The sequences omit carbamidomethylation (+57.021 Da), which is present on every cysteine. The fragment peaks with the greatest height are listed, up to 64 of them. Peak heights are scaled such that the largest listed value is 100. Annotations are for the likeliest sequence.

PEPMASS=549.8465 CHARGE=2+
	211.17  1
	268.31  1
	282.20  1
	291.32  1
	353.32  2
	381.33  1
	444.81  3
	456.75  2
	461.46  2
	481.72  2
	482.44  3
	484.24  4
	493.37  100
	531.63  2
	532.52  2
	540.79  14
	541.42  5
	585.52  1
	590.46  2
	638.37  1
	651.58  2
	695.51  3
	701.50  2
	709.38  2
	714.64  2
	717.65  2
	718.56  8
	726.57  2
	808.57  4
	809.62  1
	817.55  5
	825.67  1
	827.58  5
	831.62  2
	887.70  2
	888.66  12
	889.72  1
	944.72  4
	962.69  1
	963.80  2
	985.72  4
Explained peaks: 291.32 (y(2)) | 461.46 (y(4)) | 590.46 (y(5)) | 718.56 (y(6)) | 817.55 (y(7)) | 888.66 (y(8)) | 444.81 (y(8)++) | 985.72 (y(9)) | 493.37 (y(9)++) | 808.57 (b(8)) | 944.72 (b(9)) | 540.79 (precursor-H2O++) | 809.62 (b(8) 13C) | 889.72 (y(8) 13C)
Putative IDs: {"IPAVQEAVK(+8)K(+8)": "very strong, 99%"}
PTMs: a heavy SILAC label on K9 and a heavy SILAC label on K10 | Elemental formula: C37[13C]12H87N9[15N]4O14 | Precursor mass error: +0.5 ppm | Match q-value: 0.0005 | Taxon: Staphylococcus aureus | Order not fixed by the main ion series: A7-V8

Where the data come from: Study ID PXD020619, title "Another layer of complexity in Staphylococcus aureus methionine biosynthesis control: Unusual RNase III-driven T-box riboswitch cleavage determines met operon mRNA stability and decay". The biological source of the sample is Staphylococcus aureus subsp. aureus str. Newman. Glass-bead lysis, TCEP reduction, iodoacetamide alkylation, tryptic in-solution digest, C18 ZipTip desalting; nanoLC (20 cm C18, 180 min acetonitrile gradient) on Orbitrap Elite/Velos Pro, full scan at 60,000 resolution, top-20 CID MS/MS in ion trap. Digestion: trypsin. Low-resolution MS/MS; allow 0.5 m/z on fragment masses.